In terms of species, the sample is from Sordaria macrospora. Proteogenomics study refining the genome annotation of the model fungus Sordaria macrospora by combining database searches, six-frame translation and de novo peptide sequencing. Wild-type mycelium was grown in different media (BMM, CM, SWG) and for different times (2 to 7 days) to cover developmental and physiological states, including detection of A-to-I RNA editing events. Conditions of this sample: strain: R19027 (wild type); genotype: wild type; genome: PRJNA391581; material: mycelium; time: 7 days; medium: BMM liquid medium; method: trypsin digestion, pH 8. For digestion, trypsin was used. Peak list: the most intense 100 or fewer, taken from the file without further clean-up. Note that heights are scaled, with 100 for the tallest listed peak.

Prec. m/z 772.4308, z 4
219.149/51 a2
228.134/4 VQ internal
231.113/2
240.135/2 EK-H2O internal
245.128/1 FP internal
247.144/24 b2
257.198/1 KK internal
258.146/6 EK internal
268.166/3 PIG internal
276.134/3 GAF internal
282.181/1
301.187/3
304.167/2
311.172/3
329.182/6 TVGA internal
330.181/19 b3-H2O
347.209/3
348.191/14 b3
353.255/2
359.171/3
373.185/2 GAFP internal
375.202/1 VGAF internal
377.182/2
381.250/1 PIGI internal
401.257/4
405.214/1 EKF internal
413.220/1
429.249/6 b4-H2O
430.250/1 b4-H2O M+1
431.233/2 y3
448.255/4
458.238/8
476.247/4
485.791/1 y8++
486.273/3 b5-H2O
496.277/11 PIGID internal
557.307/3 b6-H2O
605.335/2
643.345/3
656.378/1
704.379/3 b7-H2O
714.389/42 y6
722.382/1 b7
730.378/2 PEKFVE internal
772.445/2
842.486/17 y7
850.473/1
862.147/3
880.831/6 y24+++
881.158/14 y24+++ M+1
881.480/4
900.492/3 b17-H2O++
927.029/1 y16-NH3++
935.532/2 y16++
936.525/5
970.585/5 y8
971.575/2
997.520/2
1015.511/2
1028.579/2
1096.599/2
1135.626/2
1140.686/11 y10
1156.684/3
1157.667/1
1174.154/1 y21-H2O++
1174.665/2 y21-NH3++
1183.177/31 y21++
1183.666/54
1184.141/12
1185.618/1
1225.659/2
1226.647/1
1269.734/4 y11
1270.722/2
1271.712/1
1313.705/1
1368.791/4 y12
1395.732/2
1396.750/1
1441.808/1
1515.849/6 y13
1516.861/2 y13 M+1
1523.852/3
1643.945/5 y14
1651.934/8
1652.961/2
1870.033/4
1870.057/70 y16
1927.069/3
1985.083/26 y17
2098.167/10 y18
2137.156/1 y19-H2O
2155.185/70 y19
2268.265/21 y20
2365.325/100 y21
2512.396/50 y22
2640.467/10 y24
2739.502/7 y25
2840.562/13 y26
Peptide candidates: {"FVTVGAFPIGIDPEKFVEGLKKPSVQQR": "99%"}
Precursor error: -0.8 ppm; Bonds covered: 19 of 27; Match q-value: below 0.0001; Source protein: Trehalose-6-phosphate synthase (SMACR_06043, A0A8S8ZHB7); Location: 242-269; Stretches of unproven order: F1-V2, G5-A6, P13-E14, G19-L20, P23-V25, Q26-R28